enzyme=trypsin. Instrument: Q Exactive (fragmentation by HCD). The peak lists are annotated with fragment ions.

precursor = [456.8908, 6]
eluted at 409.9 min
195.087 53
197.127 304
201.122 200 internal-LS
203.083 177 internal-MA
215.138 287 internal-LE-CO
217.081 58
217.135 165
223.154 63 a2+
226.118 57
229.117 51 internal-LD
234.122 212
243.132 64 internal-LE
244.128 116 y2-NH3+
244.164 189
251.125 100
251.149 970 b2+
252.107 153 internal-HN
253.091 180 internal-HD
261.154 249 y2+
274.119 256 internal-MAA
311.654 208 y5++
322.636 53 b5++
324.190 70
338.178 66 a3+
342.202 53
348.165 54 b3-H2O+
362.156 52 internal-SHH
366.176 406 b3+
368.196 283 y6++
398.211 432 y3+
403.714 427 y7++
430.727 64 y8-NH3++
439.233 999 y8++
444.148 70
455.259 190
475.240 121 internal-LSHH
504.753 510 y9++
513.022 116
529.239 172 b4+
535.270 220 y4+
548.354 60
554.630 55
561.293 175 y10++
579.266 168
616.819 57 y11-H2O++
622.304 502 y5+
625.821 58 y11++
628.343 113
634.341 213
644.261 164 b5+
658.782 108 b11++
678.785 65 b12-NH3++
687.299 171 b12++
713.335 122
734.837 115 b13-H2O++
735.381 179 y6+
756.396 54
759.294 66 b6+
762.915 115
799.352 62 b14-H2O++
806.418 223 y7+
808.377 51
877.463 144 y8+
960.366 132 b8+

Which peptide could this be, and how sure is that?
LHDYDDNSKLDGLEIMAALSHHNK
Confidence: firm
Lower-ranked matches: none found

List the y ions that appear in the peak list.
y2, y3, y4, y5, y6, y7, y8, y9, y10 and y11.

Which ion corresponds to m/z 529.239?
m/z: 529.239 | Ion: b4+ | Description: the first 4 residues (LHDY), charge 1+

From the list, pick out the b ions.
b2, b3, b4, b5, b6, b8, b11 and b12.